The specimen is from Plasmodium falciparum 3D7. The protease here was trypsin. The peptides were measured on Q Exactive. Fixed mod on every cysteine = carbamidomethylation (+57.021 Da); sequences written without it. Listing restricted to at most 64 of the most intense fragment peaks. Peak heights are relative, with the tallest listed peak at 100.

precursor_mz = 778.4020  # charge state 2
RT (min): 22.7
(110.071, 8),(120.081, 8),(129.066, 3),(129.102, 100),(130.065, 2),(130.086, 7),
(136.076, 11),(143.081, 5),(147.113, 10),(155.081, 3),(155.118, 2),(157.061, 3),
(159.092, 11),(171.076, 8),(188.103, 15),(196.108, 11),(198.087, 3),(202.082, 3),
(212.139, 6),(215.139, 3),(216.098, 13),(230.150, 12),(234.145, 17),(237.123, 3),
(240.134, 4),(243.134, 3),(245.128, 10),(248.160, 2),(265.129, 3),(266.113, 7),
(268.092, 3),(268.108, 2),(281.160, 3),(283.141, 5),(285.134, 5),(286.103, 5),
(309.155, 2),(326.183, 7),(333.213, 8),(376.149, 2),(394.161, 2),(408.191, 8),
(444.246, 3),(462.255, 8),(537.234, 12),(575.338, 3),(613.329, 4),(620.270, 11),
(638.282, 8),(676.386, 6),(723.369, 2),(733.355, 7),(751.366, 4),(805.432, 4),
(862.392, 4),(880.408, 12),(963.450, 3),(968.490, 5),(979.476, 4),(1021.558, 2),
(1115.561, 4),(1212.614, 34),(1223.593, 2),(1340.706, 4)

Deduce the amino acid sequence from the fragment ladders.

From precursor m/z 778.4020 and charge 2+, the neutral mass comes to 1554.789 Da.

y ions in order from the C-terminus, measured from water plus a proton (19.018):
y1 147.113: +128.095 = K
y2 234.145: +87.032 = S
y3 333.213: +99.068 = V
y4 462.255: +129.042 = E
y5 575.338: +113.083 = L/I
y6 676.386: +101.048 = T
y7 805.432: +129.046 = E
y8 968.490: +163.058 = Y
y9 1115.561: +147.071 = F
y10 1212.614: +97.053 = P
y11 1340.706: +128.092 = K
How far from the last y ion to MH+? 215.09 = perhaps N + T, or Q + S (order unknown)

b series, reading in from the N-terminus, initial value a proton (1.007):
b2 216.098: +215.091 = perhaps N + T, or Q + S (order unknown)
b 1223.593: +1007.495 = an unresolved gap
(MH+ - H2O) less the final b ion: 314.19 = perhaps K + W (order unknown)

Reading, N- to C-terminus: {215.091}KPFYETLEVSK (unresolved stretches are given as masses). Read L as L or I.

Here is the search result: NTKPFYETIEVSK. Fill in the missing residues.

- NT: calculated 215.091, observed 215.091
Its calculated mass is 1554.793 Da, and the precursor gives 1554.789.

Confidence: confident, 99%
Peak identities:
imm(F) 120.081
y1-H2O 129.102
y1-NH3 130.086
imm(Y) 136.076
y1 147.113
a2 188.103
b2-H2O 198.087
b2 216.098
y2 234.145
b3-H2O 326.183
y3 333.213
int YET-H2O 376.149
int YET 394.161
int PFY 408.191
y4-H2O 444.246
y4 462.255
int PFYE 537.234
y5 575.338
int PFYET 638.282
y6 676.386
int PFYETI 751.366
y7 805.432
b8-H2O 963.450
y8 968.490
y9 1115.561
y10 1212.614
b10 1223.593
y11 1340.706